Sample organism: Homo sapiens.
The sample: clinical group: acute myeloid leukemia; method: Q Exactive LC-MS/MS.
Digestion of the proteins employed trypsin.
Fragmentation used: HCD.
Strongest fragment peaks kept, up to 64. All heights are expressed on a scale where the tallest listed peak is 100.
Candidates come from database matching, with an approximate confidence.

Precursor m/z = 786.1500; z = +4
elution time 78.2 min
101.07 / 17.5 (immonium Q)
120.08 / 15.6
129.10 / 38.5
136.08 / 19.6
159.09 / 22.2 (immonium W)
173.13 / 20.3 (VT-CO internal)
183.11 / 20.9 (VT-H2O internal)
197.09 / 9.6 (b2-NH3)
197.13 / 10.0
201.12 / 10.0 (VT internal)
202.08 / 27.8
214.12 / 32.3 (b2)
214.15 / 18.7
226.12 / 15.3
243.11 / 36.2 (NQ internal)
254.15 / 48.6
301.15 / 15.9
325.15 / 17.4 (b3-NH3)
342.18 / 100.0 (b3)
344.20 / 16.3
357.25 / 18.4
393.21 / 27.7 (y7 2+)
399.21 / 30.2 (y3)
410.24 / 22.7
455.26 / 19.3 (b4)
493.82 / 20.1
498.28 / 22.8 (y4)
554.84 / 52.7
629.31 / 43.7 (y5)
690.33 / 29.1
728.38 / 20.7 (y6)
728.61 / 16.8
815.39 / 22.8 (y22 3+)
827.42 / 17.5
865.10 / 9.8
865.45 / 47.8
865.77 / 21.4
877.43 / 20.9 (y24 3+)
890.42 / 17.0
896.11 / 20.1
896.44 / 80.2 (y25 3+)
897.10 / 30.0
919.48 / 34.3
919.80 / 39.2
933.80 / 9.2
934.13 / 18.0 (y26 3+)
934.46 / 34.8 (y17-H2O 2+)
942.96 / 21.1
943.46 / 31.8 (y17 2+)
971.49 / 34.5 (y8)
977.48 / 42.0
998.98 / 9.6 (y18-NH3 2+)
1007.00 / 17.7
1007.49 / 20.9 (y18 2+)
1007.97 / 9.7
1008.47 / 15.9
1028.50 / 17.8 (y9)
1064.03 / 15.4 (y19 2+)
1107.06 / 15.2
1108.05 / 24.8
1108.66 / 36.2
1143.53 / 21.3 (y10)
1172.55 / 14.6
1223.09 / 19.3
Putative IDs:
1) VNQIGSVTESLQAC(+57.02)KLAQAN(+0.98)GWGVMVSHR (55%)
2) VNQIGSVTESLQAC(+57.02)KLAQANGWGVMVSHR selected as M+1 (35%)
From protein: Alpha-enolase (ENO1, P06733)
Residues: 344-372
Protein's organism: Homo sapiens
Measured neutral mass: 3140.571 Da